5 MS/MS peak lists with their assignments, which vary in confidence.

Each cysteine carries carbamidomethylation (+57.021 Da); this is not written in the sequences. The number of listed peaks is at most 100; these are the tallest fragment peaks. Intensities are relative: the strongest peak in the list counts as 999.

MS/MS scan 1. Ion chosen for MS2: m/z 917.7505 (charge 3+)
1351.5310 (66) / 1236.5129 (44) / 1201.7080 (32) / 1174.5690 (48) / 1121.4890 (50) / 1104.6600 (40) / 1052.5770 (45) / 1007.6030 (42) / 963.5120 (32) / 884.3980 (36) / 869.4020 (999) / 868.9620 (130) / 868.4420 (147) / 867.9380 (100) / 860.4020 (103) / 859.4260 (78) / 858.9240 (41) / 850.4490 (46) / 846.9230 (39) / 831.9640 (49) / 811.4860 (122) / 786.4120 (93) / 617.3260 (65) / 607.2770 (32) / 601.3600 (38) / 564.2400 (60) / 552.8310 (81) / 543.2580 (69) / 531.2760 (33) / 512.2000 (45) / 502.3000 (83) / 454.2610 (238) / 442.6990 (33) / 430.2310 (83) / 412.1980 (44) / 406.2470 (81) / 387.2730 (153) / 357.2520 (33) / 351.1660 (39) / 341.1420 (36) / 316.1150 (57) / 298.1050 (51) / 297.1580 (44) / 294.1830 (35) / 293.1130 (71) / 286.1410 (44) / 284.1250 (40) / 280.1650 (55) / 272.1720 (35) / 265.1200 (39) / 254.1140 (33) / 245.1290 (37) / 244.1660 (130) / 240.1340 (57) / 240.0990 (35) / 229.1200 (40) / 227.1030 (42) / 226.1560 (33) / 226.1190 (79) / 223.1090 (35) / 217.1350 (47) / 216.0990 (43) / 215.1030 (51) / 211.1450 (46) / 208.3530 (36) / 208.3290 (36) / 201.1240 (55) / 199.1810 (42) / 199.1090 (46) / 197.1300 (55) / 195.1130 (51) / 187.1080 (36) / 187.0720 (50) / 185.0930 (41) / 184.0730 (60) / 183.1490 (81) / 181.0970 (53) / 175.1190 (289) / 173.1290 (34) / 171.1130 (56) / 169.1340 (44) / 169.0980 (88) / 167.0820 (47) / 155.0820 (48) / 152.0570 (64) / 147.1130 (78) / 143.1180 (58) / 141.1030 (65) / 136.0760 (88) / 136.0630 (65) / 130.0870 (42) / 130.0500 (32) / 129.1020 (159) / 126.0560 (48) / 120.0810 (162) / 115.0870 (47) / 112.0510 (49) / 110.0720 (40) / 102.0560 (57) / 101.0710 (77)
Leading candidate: GSIMTAPCTPS(+79.97)GET(+79.97)PPPVPPVPVFR [0.45]; else GSIMTAPCT(+79.97)PSGET(+79.97)PPPVPPVPVFR [0.15]; else GSIMT(+79.97)APCT(+79.97)PSGETPPPVPPVPVFR [0.10]; else GSIMT(+79.97)APCTPSGET(+79.97)PPPVPPVPVFR [0.05]
Positional isomers that this scan does not fully resolve.
Neutral mass: 2750.230 Da
Assigned peaks under the best match: 175.1190 [y1], 811.4860 [y7], 406.2470 [y7(2+)], 1007.6030 [y9], 1104.6600 [y10], 552.8310 [y10(2+)], 1201.7080 [y11], 601.3600 [y11(2+)], 867.9380 [y16-H3PO4(2+)], 240.1340 [b3-H2O], 543.2580 [b6-H2O], 102.0560 [Imm-E], 120.0810 [Imm-F], 868.4420 [y16-H3PO4(2+)+i]

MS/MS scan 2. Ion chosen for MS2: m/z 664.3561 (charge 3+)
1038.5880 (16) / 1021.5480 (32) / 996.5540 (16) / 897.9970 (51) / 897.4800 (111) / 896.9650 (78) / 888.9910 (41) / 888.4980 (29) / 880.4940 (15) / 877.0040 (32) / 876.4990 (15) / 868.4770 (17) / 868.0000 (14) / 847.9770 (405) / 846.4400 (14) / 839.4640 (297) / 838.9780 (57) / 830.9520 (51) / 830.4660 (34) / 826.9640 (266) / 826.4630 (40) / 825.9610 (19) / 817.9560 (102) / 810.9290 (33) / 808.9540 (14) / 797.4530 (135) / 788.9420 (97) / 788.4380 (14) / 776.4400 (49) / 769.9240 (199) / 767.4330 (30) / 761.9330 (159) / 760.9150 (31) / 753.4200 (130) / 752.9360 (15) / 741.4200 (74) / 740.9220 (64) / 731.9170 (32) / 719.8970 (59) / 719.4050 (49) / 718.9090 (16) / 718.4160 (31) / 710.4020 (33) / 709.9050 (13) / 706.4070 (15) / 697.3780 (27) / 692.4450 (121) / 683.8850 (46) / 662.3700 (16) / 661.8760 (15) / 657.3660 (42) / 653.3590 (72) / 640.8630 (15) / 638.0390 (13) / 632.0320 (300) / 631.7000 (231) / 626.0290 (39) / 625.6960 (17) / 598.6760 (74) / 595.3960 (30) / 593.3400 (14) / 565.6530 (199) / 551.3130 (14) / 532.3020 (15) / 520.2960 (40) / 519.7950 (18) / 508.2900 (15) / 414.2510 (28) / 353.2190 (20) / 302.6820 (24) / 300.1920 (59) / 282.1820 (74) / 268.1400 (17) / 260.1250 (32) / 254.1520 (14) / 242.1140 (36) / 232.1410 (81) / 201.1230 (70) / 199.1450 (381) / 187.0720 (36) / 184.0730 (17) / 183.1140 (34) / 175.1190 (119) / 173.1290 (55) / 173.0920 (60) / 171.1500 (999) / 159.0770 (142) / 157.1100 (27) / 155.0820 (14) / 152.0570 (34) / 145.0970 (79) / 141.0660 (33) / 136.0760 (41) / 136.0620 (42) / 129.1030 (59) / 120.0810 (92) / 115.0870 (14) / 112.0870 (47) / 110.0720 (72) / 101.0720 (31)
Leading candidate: VVTASIQRPNLSGRLS(+79.97)GR [0.80]; else VVTASIQRPNLS(+79.97)GRLSGR [0.20]
Positional isomers that this scan does not fully resolve.
Neutral mass: 1990.046 Da
Assigned peaks under the best match: 175.1190 [y1], 232.1410 [y2], 810.9290 [y14(2+)], 846.4400 [y15(2+)], 896.9650 [y16(2+)], 199.1450 [b2], 300.1920 [b3], 662.3700 [b13(2+)], 157.1100 [y1-H2O], 414.2510 [y4-H3PO4], 1038.5880 [y10-H3PO4], 519.7950 [y10-H3PO4(2+)], 661.8760 [y12-H3PO4(2+)], 718.4160 [y13-H3PO4(2+)], 761.9330 [y14-H3PO4(2+)], 797.4530 [y15-H3PO4(2+)], 847.9770 [y16-H3PO4(2+)], 282.1820 [b3-H2O], 353.2190 [b4-H2O], 731.9170 [b14-NH3(2+)], 171.1500 [a2], 631.7000 [parent-H3PO4(3+)], 141.0660 [int. AS-H2O], 145.0970 [int. TA-CO], 155.0820 [int. TA-H2O], 159.0770 [int. AS], 173.0920 [int. TA], 173.1290 [int. VT-CO], 183.1140 [int. VT-H2O], 201.1230 [int. VT], 242.1140 [int. TAS-H2O], 260.1250 [int. TAS], 101.0720 [Imm-Q], 112.0870 [Imm-R-NH3], 632.0320 [parent-H3PO4(3+)+i]

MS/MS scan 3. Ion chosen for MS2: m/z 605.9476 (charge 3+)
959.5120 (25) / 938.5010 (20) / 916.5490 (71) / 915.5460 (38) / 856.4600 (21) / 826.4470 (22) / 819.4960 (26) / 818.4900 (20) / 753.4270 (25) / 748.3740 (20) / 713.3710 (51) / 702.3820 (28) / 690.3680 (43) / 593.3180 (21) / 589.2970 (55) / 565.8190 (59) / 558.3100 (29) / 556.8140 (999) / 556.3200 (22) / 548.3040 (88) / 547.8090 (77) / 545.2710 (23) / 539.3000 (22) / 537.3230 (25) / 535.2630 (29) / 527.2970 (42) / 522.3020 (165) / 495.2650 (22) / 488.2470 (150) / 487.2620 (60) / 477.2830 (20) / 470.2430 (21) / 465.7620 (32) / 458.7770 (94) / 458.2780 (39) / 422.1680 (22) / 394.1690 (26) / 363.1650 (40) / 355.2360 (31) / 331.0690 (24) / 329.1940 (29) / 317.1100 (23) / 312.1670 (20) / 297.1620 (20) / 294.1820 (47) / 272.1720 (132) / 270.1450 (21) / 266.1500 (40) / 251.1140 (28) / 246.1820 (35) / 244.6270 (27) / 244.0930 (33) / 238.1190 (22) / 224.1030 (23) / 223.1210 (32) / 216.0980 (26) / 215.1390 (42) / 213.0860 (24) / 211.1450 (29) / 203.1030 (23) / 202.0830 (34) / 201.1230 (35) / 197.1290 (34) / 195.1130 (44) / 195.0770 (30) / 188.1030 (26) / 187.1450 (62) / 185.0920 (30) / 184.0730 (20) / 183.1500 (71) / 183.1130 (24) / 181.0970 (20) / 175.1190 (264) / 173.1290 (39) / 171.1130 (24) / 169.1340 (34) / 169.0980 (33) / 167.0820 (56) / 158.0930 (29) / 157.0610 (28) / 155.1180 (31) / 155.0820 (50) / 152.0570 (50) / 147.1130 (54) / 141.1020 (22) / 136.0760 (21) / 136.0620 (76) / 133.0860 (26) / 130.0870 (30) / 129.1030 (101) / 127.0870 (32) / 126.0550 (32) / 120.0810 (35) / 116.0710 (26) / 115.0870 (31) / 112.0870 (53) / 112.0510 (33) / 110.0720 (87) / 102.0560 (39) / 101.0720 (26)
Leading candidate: NTLHS(+79.97)PTEGPLTPSER [0.80]; else NTLHSPT(+79.97)EGPLTPSER [0.05]
Positional isomers that this scan does not fully resolve.
Neutral mass: 1814.821 Da
Assigned peaks under the best match: 175.1190 [y1], 488.2470 [y4], 244.6270 [y4(2+)], 589.2970 [y5], 702.3820 [y6], 856.4600 [y8], 216.0980 [b2], 158.0930 [y1-NH3], 535.2630 [b5-H3PO4], 188.1030 [a2], 102.0560 [Imm-E], 110.0720 [Imm-H], 112.0870 [Imm-R-NH3]

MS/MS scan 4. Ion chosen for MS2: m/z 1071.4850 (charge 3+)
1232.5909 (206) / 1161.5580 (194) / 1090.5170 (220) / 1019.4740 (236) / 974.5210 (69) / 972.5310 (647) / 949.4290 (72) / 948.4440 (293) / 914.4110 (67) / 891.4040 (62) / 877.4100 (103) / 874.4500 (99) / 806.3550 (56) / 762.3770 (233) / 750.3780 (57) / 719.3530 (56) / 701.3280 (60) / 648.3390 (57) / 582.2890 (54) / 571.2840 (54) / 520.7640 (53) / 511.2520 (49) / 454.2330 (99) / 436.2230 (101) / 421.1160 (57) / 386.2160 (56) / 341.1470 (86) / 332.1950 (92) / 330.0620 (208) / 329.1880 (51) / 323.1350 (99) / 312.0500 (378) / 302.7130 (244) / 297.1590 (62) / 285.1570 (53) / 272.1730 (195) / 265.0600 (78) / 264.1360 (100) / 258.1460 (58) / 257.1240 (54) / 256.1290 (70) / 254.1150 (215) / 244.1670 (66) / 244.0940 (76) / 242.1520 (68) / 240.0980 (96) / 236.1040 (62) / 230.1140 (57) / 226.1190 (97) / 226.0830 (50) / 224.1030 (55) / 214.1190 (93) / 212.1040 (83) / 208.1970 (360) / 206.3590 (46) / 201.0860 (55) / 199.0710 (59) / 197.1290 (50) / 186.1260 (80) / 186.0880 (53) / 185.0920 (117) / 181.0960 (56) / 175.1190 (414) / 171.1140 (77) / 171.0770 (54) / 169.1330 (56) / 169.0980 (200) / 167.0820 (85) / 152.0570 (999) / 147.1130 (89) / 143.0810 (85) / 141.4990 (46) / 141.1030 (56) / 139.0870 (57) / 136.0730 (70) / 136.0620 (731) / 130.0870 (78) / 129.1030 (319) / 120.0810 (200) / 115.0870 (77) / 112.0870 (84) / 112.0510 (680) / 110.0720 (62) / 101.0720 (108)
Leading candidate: S(+79.97)PSSITTNDQDQKEQAAVAAAAADNSTQNAK [0.75]; else SPSS(+79.97)ITTNDQDQKEQAAVAAAAADNSTQNAK [0.05]
Positional isomers that this scan does not fully resolve.
Neutral mass: 3211.433 Da
Assigned peaks under the best match: 147.1130 [y1], 332.1950 [y3], 648.3390 [y6], 762.3770 [y7], 877.4100 [y8], 948.4440 [y9], 1019.4740 [y10], 1090.5170 [y11], 1161.5580 [y12], 1232.5909 [y13], 265.0600 [b2], 129.1030 [y1-H2O], 130.0870 [y1-NH3], 167.0820 [b2-H3PO4], 254.1150 [b3-H3PO4], 341.1470 [b4-H3PO4], 421.1160 [b4-H2O], 454.2330 [b5-H3PO4], 214.1190 [int. AAA], 242.1520 [int. AAV], 285.1570 [int. AAAA], 101.0720 [Imm-Q]

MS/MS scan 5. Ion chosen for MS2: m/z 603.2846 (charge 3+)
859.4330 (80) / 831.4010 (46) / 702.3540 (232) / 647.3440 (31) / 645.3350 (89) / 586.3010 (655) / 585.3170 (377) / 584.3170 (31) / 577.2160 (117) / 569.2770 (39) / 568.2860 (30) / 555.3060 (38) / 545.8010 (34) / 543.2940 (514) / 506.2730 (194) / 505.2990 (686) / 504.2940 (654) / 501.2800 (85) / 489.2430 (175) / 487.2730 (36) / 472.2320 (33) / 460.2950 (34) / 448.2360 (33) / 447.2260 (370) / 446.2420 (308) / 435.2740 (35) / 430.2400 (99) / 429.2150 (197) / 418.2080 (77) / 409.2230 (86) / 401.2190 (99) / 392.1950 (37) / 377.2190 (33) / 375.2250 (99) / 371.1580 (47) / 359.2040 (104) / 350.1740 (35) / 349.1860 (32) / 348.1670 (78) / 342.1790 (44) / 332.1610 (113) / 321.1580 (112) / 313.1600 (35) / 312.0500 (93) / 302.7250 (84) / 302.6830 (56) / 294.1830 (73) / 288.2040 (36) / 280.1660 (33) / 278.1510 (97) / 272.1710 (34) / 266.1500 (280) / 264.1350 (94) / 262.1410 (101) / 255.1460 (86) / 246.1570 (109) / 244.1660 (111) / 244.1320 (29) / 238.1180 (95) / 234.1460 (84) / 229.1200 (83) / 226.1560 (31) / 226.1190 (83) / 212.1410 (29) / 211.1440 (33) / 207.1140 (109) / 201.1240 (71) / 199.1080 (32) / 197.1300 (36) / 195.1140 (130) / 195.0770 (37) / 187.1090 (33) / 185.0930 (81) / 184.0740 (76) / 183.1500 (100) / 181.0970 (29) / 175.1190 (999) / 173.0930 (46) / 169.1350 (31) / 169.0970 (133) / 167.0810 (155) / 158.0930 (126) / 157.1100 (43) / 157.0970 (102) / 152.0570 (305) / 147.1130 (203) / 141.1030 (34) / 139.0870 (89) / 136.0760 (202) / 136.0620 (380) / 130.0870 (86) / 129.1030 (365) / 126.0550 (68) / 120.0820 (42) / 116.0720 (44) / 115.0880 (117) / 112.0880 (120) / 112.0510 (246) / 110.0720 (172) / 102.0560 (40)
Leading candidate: SRS(+79.97)PSPLTAEGGSAAPSR [0.50]; else S(+79.97)RSPSPLTAEGGSAAPSR [0.15]; else SRSPS(+79.97)PLTAEGGSAAPSR [0.15]; else SRSPSPLT(+79.97)AEGGSAAPSR [0.05]
Positional isomers that this scan does not fully resolve.
Neutral mass: 1806.832 Da
Assigned peaks under the best match: 175.1190 [y1], 359.2040 [y3], 430.2400 [y4], 501.2800 [y5], 645.3350 [y7], 702.3540 [y8], 831.4010 [y9], 157.1100 [y1-H2O], 158.0930 [y1-NH3], 342.1790 [y3-NH3], 207.1140 [y4-NH3(2+)], 313.1600 [b3-H3PO4], 577.2160 [b5-H2O], 102.0560 [Imm-E], 112.0880 [Imm-R-NH3]

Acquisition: Sample source (organism): Neurospora crassa. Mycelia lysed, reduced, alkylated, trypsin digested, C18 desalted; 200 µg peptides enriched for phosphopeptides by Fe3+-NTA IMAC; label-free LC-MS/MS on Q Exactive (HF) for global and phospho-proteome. Digestion protease: trypsin.